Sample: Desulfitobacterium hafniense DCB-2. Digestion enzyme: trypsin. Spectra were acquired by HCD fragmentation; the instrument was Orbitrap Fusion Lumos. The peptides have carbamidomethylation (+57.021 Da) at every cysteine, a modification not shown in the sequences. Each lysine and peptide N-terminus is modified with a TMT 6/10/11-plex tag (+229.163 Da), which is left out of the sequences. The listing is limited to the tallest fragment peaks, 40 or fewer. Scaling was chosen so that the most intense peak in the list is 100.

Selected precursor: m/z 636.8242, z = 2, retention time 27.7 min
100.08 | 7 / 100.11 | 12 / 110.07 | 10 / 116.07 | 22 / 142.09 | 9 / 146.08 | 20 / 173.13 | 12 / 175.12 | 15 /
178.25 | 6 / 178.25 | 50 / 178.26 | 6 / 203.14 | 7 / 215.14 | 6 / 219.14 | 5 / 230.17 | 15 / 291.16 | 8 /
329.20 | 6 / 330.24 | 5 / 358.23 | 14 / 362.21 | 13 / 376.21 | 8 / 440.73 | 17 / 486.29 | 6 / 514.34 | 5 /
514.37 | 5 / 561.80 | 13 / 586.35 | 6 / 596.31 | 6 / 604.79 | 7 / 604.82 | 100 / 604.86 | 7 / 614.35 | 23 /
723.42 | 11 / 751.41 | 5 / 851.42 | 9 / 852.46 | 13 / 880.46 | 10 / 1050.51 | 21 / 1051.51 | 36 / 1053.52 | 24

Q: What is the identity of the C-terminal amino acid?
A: That is arginine (R).

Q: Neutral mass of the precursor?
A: Taking the proton mass 1.00728 off the m/z and then multiplying by 2 gives 1271.634 Da.

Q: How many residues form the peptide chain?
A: Length: 8 residues.

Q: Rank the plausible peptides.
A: QQQHEM[Oxidation]AR - 99%

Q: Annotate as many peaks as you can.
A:
110.07: imm(H)
175.12: y1
230.17: cleaved tag
329.20: y3-CH4SO
330.24: a1
358.23: b1
376.21: b4(2+)
440.73: b5(2+)
486.29: b2
586.35: a3
604.82: prec-CH4SO(2+)
614.35: b3
723.42: a4
751.41: b4
851.42: y7-CH4SO
852.46: a5
880.46: b5

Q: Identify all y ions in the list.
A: y1.

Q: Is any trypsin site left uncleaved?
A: It has none.